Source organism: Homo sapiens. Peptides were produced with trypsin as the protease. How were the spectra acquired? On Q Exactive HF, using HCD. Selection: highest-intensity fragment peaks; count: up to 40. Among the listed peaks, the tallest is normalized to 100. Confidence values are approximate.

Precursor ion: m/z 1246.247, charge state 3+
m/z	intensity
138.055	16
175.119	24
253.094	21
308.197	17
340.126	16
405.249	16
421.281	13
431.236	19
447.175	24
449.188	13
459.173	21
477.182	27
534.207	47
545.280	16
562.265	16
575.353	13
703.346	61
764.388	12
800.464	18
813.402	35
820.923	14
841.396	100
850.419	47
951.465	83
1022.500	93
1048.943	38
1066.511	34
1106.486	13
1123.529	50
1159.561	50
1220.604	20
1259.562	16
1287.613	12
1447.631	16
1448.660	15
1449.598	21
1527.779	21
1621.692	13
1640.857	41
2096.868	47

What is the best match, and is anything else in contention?
DHSHGPPLPQGPPPLLPMSC(+57.02)SSC(+57.02)QHATFGTNGAQR (confidence 0.99)

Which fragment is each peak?
175.119 y1, 431.236 y4, 545.280 y5, 703.346 y7, 850.419 y8, 951.465 y9, 1022.500 y10, 1159.561 y11, 1287.613 y12, 2096.868 y19, 1048.943 y19^2+, 1448.660 y27^2+, 253.094 b2, 340.126 b3, 477.182 b4, 534.207 b5, 841.396 b8, 1066.511 b10, 1123.529 b11, 562.265 b11^2+, 1527.779 b15, 764.388 b15^2+, 1640.857 b16, 820.923 b16^2+, 459.173 b4-H2O, 449.188 a4, 813.402 a8, 308.197 internal PPL, 405.249 internal PPLP, 421.281 internal PPLL

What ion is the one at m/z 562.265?
For m/z 562.265, the assignment is b11^2+: the first 11 residues (DHSHGPPLPQG), charge 2+.

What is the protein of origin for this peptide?
Histidine-rich glycoprotein (HRG, P04196), residues 305 to 339.

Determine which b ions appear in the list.
b2, b3, b4, b5, b8, b10, b11, b15 and b16.

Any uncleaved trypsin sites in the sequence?
Zero missed sites.